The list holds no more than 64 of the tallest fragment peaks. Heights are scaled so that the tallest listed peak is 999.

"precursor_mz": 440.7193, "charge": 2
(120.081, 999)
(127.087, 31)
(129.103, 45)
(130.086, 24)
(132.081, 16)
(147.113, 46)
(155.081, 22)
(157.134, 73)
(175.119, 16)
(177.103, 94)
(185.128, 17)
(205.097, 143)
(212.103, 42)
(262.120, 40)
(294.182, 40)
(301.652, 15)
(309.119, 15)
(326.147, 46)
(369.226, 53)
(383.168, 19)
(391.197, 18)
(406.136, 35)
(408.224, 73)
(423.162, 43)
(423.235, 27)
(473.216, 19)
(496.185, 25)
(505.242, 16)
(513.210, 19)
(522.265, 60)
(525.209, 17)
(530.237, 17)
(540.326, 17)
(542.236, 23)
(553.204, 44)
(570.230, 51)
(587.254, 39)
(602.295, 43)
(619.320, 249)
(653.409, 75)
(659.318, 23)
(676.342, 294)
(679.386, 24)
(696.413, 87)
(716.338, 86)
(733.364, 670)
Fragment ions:
imm. F 120.081
GP-CO internal 127.087
y1-H2O 129.103
y1-NH3 130.086
y1 147.113
GP internal 155.081
a2 177.103
b2 205.097
PN internal 212.103
b3 262.120
y2 294.182
y5-NH3++ 301.652
PNN internal 326.147
GPNN internal 383.168
y3-NH3 391.197
y3 408.224
b5 473.216
y4-NH3 505.242
y4 522.265
b6-NH3 570.230
b6 587.254
y5-NH3 602.295
y5 619.320
y6-NH3 659.318
y6 676.342
y7-NH3 716.338
y7 733.364
Candidate: FGGPNNFK
Estimated probability: 99%
Mods: none
Monoisotopic mass: 879.4239 Da
Share of listed intensity explained: 83%
Cleavages seen: 7 of 7
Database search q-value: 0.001
Taxon: Trichoplusia ni
Order not shown by the fragments: none

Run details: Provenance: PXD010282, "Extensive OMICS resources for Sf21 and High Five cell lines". Species in the dataset: Spodoptera frugiperda and Trichoplusia ni. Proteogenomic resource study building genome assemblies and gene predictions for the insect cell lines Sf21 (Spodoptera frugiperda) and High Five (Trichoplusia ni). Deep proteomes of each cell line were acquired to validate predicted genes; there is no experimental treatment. enzyme=trypsin. Fragment peaks have been charge-reduced to 1+ wherever their charge could be determined.